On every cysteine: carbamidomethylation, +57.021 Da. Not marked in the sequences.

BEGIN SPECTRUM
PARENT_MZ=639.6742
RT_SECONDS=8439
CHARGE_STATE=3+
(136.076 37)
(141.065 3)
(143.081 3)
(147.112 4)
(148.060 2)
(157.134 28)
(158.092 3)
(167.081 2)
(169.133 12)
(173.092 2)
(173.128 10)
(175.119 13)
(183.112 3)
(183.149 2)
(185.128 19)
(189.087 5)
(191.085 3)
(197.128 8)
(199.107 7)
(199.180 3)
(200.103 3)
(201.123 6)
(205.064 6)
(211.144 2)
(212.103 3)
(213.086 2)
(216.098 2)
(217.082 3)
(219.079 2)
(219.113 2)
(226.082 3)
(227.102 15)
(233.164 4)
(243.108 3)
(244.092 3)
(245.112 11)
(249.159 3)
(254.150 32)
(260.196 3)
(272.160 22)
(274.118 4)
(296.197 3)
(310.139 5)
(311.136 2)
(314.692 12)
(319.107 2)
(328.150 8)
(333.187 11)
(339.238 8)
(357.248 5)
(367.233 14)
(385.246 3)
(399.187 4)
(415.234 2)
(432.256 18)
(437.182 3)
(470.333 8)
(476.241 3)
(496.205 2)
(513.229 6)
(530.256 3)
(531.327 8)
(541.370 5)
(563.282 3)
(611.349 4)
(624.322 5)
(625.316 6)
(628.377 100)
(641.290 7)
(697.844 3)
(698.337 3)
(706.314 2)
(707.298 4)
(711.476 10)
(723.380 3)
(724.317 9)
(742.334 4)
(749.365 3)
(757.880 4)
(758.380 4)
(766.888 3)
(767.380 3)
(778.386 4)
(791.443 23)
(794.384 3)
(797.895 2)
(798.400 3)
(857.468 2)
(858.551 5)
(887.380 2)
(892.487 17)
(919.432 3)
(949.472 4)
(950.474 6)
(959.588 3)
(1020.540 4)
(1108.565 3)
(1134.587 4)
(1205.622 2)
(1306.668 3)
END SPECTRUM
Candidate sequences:
  ALSIPETANQTYPVVGTR (almost certain)
Bonds covered: 14 of 17; Residues the ladder does not order: A1-L2, P5-E6, G16-T17
Peak assignments: 136.076 (immonium Y), 157.134 (a2), 158.092 (y1-NH3), 169.133 (internal PV-CO), 173.092 (internal TA), 173.128 (internal LS-CO), 175.119 (y1), 183.112 (internal LS-H2O), 183.149 (internal IP-CO), 185.128 (b2), 197.128 (internal PV), 199.107 (internal PE-CO), 201.123 (internal LS), 211.144 (internal IP), 227.102 (internal PE), 243.108 (internal NQ), 254.150 (b3-H2O), 272.160 (b3), 296.197 (internal PVV), 310.139 (internal PET-H2O), 314.692 (y6++), 328.150 (internal PET), 333.187 (y3), 357.248 (a4), 367.233 (b4-H2O), 385.246 (b4), 399.187 (internal PETA), 415.234 (y4-NH3), 432.256 (y4), 513.229 (internal PETAN), 531.327 (y5), 628.377 (y6), 641.290 (internal PETANQ), 757.880 (y14-H2O++), 758.380 (y14-NH3++), 766.888 (y14++), 791.443 (y7), 892.487 (y8), 1020.540 (y9), 1108.565 (b11-H2O), 1134.587 (y10), 1205.622 (y11), 1306.668 (y12)

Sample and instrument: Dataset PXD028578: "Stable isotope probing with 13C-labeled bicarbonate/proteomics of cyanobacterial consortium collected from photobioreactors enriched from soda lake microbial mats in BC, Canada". Material from Phormidium sp. OSCR was analysed. Sample conditions: material: cell pellet; treatment: 13C-bicarbonate (2% 13C); setting: stirred photobioreactor, 16:8 h light:dark. The protease here was trypsin. Precursors were fragmented using HCD; instrument: Q Exactive.